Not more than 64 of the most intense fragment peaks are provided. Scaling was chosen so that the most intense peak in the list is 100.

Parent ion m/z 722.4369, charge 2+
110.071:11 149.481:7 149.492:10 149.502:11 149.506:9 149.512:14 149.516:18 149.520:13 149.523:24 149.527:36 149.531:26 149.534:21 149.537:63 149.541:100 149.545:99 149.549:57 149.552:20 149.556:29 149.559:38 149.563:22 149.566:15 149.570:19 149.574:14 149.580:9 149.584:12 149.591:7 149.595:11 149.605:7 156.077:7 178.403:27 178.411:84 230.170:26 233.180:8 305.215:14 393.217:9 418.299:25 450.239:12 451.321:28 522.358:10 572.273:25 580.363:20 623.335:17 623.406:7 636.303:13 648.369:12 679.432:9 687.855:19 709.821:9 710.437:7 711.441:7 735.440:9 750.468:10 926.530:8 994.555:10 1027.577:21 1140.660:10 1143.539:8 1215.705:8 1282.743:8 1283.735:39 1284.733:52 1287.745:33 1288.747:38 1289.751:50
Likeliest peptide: [TMTpro]-LTGSASTAK[TMTpro] [90%]
Calculated monoisotopic mass: 1442.8590 Da; Precursor error: +0.2 ppm; Bond coverage: 5 of 8; From protein: DNA ligase 1 (LIG1, P18858); Species: Homo sapiens
Fragment ions: 305.22 whole tag | 418.30 b1 | 451.32 y1 | 522.36 y2 | 623.41 y3 | 710.44 y4

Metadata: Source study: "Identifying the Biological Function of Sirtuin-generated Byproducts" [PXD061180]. The sample under study is from Homo sapiens. Experimental condition: strain: HCT116; material: cell lysate; extract: soluble fraction after 48-58 °C heat gradient; multiplexed treatments: water control, O-acetyl-ADP-ribose, ADP-ribose, nicotinamide, NAD, AMP (1 mM each). The protease used was trypsin. Mass spectrometer: Orbitrap Fusion Lumos. Fragmentation method: HCD.